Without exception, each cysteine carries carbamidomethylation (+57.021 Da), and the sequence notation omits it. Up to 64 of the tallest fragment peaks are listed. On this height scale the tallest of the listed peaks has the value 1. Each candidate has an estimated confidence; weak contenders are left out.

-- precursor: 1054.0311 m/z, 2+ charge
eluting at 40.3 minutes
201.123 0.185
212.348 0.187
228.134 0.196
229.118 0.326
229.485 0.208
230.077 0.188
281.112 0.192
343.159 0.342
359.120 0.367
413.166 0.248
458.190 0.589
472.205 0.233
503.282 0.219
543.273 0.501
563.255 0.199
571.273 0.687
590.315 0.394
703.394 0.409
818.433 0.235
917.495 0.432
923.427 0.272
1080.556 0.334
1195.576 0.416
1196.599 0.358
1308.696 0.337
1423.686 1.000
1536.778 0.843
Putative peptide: VEDNIIDLDYVDLSNLEK
ID confidence: 0.99
Modifications: none
Chemical formula: C92H147N21O35
Calculated mass: 2106.0368 Da
Mass error: +5.1 ppm
Bond coverage: 11 of 17
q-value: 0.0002
Neutral mass: 2106.048 Da
Assigned peaks:
201.123 0.185 a2+
212.348 0.187 none
228.134 0.196 NI internal
229.118 0.326 b2+
229.485 0.208 none
230.077 0.188 DN internal
281.112 0.192 none
343.159 0.342 DNI internal
359.120 0.367 EDN internal
413.166 0.248 none
458.190 0.589 b4+
472.205 0.233 EDNI internal
503.282 0.219 y4+
543.273 0.501 a5+
563.255 0.199 none
571.273 0.687 b5+
590.315 0.394 y5+
703.394 0.409 y6+
818.433 0.235 y7+
917.495 0.432 y8+
923.427 0.272 none
1080.556 0.334 y9+
1195.576 0.416 y10+
1196.599 0.358 none
1308.696 0.337 none
1423.686 1.000 y12+
1536.778 0.843 y13+

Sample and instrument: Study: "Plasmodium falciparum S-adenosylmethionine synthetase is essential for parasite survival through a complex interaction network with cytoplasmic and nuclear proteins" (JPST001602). Experimental condition: organism: Plasmodium falciparum; strain: NF54; extract: streptavidin pull-down of biotinylated proteins; method: nanoLC-MS/MS Orbitrap Exploris 480 DDA positive mode. Digestion of the proteins employed trypsin. Fragmentation technique: HCD.